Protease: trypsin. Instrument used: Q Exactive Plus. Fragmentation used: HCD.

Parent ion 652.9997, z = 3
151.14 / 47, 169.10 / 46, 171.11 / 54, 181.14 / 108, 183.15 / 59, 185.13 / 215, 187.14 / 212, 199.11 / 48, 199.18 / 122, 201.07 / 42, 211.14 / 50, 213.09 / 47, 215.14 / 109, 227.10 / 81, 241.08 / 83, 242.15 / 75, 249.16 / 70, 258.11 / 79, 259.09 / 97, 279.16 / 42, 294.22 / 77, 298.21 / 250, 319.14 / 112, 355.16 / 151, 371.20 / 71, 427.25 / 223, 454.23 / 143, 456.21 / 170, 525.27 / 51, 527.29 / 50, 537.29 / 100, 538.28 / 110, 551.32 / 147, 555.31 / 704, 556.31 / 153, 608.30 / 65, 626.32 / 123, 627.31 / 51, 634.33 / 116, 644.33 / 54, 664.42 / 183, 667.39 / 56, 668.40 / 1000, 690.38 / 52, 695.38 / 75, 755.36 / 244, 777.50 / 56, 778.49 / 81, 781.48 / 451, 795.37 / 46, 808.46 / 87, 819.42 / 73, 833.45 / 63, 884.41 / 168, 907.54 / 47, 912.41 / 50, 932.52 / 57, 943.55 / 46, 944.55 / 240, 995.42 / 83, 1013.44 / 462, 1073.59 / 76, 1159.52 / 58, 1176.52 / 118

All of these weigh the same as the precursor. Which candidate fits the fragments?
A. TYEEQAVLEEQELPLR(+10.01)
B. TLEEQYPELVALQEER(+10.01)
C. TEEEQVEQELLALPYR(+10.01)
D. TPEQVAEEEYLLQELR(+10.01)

(D)
Matched b and y ions by option: 2 for A, 2 for B, 1 for C and 16 for D.

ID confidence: near certain
Marked peaks: 171.11 -> a2, 185.13 -> y1, 199.11 -> b2, 227.10 -> internal-PE, 241.08 -> internal-EE-H2O, 242.15 -> internal-LQ, 258.11 -> internal-EQ, 259.09 -> internal-EE, 298.21 -> y2, 355.16 -> internal-PEQ, 371.20 -> internal-LQE, 427.25 -> y3, 454.23 -> internal-PEQV, 456.21 -> b4, 525.27 -> internal-PEQVA, 537.29 -> y8^2+, 538.28 -> y4-NH3, 555.31 -> y4, 608.30 -> b6-H2O, 626.32 -> b6, 668.40 -> y5, 755.36 -> b7, 781.48 -> y6, 884.41 -> b8, 944.55 -> y7, 995.42 -> b9-H2O, 1013.44 -> b9, 1073.59 -> y8, 1176.52 -> b10